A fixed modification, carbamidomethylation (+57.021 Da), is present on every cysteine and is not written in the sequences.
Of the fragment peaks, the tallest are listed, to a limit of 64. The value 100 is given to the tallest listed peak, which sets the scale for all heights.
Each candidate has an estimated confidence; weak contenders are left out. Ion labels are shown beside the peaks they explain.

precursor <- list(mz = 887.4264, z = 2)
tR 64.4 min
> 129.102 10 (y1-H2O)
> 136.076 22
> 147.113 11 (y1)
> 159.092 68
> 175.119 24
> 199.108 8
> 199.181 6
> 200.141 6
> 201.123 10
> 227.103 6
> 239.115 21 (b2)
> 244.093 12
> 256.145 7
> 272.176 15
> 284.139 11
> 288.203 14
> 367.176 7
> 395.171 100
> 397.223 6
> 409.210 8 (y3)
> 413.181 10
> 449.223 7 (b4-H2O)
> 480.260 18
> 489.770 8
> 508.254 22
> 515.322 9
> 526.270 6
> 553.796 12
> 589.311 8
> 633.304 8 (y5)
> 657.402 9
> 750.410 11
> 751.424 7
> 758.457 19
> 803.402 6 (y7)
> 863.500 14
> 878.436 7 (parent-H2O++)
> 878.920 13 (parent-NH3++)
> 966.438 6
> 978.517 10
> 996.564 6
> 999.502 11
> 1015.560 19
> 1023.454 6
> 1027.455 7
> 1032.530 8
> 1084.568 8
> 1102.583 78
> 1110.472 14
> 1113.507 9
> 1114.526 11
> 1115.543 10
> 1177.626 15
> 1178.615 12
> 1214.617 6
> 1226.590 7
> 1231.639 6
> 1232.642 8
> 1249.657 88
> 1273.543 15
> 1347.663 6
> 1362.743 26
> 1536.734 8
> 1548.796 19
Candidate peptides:
#1 HTVEEFVEGLSHFDK - fairly confident, 90%
Molecular formula: C80H116N20O26; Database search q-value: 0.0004
Likely co-fragmented peptide: EPWLFSEQTQQIIR/2 at m/z 887.96, with y1 175.119, b2 227.103, y2 288.203, b3 413.181, b4 526.270, y5 657.402, y6 758.457, y8 1015.560, y9 1102.583, y10 1249.657, y11 1362.743

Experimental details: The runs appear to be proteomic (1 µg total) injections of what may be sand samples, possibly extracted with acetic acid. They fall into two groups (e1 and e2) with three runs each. Peptides were produced with trypsin as the protease. MS2 fragmentation method: HCD.